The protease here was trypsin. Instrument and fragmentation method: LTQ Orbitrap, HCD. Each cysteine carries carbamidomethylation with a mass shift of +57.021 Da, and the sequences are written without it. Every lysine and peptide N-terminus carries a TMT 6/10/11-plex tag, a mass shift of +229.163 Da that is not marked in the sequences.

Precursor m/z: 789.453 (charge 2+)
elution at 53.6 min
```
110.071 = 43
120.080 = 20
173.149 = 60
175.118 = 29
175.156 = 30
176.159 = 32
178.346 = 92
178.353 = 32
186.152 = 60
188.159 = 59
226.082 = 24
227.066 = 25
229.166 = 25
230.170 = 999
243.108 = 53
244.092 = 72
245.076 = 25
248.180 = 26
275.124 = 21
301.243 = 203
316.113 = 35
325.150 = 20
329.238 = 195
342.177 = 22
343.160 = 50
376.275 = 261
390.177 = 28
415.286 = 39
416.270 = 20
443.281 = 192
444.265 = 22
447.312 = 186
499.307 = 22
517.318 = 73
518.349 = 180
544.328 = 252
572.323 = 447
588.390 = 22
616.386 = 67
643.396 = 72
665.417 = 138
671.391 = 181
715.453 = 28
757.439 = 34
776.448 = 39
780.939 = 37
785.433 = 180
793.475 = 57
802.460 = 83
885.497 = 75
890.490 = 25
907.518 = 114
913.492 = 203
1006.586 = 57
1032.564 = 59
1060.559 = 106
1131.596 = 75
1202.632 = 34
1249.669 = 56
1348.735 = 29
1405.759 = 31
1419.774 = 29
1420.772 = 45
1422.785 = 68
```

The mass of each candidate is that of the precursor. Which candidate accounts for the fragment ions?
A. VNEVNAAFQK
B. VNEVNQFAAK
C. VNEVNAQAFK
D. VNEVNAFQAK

B, that is, VNEVNQFAAK. Per candidate, the matched b and y ions number 11 for A, 17 for B, 11 for C and 13 for D.

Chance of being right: 99%
Peak annotations:
- 120.080: Imm-F
- 226.082: internal NE-H2O
- 230.170: whole tag
- 243.108: internal NQ
- 244.092: internal NE
- 301.243: a1
- 325.150: internal NEV-H2O
- 329.238: b1
- 342.177: internal VNQ
- 343.160: internal NEV
- 376.275: y1
- 390.177: internal NQF
- 415.286: a2
- 443.281: b2
- 447.312: y2
- 518.349: y3
- 544.328: a3
- 572.323: b3
- 643.396: a4
- 665.417: y4
- 671.391: b4
- 757.439: a5
- 776.448: y5-NH3
- 780.939: precursor-NH3 2+
- 785.433: b5
- 793.475: y5
- 885.497: a6
- 890.490: y6-NH3
- 907.518: y6
- 913.492: b6
- 1006.586: y7
- 1032.564: a7
- 1060.559: b7
- 1131.596: b8
- 1202.632: b9
- 1249.669: y9